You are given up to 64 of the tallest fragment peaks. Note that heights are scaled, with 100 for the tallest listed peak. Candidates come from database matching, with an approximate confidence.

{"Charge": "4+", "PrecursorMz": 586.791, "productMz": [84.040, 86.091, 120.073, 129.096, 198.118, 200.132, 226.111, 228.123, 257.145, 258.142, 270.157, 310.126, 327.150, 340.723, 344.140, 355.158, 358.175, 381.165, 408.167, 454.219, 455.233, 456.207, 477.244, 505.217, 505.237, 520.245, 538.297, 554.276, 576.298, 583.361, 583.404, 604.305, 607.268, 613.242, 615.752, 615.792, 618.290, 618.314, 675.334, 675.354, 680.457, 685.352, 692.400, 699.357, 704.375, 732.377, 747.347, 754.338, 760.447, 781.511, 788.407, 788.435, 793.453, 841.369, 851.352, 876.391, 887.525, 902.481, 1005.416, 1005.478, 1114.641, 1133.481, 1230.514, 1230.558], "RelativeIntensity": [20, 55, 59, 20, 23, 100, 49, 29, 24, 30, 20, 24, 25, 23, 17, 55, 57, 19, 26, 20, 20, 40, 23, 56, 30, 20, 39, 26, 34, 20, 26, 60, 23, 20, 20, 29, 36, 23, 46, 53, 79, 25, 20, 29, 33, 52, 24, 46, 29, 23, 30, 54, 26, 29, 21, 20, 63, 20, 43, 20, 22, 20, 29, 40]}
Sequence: NIPPYFVALVPQEEELDDQK (prob. 90%)
Chemical formula: C107H162N24O35
Calculated monoisotopic mass: 2343.1634 Da
Explained intensity: 17%
Bonds covered: 8 of 19
Protein's organism: Homo sapiens
Peak identities: y2-NH3 (258.142), y4 (505.217), y10-NH3^2 (607.268), y5 (618.314), a6 (704.375), b6 (732.377), y6 (747.347), y7 (876.391), b8 (902.481), b10 (1114.641), y9 (1133.481), y10 (1230.558)

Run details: Organism of origin: Homo sapiens. Experimental condition: strain: induced pluripotent stem cell line 606A1, passage 46; material: cell lysate. Digestion of the proteins employed trypsin. The mass spectrometer used for acquisition was TripleTOF 5600.